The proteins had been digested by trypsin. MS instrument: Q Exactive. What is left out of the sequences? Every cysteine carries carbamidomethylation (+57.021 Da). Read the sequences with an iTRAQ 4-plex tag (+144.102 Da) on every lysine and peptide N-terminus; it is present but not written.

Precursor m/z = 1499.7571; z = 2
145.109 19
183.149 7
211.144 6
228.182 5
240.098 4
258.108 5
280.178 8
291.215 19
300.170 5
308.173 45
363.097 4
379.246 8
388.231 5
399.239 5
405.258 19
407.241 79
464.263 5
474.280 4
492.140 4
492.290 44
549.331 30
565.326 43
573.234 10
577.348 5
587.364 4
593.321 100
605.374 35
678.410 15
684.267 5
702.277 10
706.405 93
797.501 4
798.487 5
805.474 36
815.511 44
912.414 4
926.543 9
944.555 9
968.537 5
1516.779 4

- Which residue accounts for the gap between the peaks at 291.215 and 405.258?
  Difference 114.043, in line with asparagine (N) (residue mass 114.043).

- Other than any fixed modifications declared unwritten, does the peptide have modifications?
  None.

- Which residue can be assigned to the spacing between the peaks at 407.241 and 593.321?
  A gap of 186.080 fits tryptophan (W), residue mass 186.079.

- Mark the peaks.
  291.215,y1
405.258,y2
492.290,y3
605.374,y4
815.511,y6
944.555,y7
1516.779,y12
308.173,b1
407.241,b2
593.321,b3
706.405,b4
805.474,b5
968.537,b6
388.231,y2-NH3
474.280,y3-H2O
587.364,y4-H2O
797.501,y6-H2O
798.487,y6-NH3
926.543,y7-H2O
280.178,a1
379.246,a2
565.326,a3
678.410,a4
183.149,int. PL-CO
211.144,int. PL
240.098,int. EQ-H2O
258.108,int. EQ
300.170,int. WL
363.097,int. SCD
399.239,int. VWL
492.140,int. SCDE
573.234,int. PLSCD
702.277,int. PLSCDE
145.109,whole tag

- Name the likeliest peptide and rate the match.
  YVWLVYEQEQPLSCDEPILSNK [0.99]

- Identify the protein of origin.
  Phosphatidylethanolamine-binding protein 1 (Pebp1, P70296), residues 120 to 141.